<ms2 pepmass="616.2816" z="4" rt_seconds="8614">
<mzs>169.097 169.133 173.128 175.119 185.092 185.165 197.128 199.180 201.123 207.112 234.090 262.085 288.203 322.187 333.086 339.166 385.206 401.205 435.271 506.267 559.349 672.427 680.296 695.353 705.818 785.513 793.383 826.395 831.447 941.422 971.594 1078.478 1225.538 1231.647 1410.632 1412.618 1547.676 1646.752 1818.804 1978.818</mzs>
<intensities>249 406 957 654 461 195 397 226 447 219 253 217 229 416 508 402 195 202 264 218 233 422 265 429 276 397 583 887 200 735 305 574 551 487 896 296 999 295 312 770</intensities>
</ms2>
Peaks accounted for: 169.133 = int PV-28, 173.128 = int VT-28, 175.119 = y1, 185.092 = b2, 197.128 = int PV, 201.123 = int VT, 322.187 = y2, 333.086 = int C(+57.02)GD, 385.206 = b4, 435.271 = y3, 695.353 = y5, 705.818 = y11(2+), 826.395 = y6, 941.422 = y7, 1078.478 = y8, 1225.538 = y9, 1410.632 = y11, 1547.676 = y12, 1646.752 = y13, 1818.804 = y15, 1978.818 = y16
Match: SPVTVC(+57.02)GDVHGQFHDMMELFR (prob. 99%)
Modifications: carbamidomethylation on C6
Elemental formula: C106H160N30O32S3
Calculated mass: 2461.0977 Da
Matched intensity: 67%
Backbone bonds with an ion: 15 of 20
From protein: Serine/threonine-protein phosphatase (C1LZY9)
Protein positions: 52-72
Neutral mass: 2461.097 Da
Stretches of unproven order: S1-P2, V3-T4, G7-D8, G11-Q12, M17-E18

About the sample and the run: The sample was prepared from Schistosoma mansoni. Experimental condition: material: male head; time: adult, 45 days after mouse infection; sex: male. Digestion: trypsin.